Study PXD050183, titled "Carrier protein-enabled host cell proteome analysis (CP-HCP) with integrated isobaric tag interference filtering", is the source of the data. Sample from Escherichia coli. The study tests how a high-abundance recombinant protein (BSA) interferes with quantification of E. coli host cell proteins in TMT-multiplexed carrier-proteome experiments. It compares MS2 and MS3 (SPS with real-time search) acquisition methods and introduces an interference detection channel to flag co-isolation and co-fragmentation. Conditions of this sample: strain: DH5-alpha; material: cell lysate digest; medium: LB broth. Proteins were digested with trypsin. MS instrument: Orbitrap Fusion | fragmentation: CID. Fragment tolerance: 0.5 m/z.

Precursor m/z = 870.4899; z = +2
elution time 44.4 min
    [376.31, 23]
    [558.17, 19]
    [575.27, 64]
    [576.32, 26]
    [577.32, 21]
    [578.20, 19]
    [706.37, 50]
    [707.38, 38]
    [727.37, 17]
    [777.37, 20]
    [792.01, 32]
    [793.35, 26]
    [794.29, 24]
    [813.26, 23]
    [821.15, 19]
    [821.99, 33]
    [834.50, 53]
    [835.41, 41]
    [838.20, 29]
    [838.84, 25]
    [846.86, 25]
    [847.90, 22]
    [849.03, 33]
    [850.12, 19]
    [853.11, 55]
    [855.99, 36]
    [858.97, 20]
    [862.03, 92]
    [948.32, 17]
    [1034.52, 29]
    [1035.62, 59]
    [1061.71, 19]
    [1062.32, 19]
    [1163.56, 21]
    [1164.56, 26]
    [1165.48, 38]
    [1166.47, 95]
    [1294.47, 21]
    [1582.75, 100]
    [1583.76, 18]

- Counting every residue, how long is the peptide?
  Its length is 12 residues.

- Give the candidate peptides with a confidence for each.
  (+229.16)-SFLESLGSDQAK(+229.16)
Reliability: 0.99

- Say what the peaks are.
  y1 (376.31); y3-17 (558.17); y3 (575.27); y3 isotope (576.32); b4 (706.37); y5 (777.37); b5 (793.35); y6 (834.50); y8 (1034.52); y9 (1163.56); b9 (1165.48)

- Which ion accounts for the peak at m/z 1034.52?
  m/z 1034.52 is y8: the last 8 residues (SLGSDQAK), charge 1+.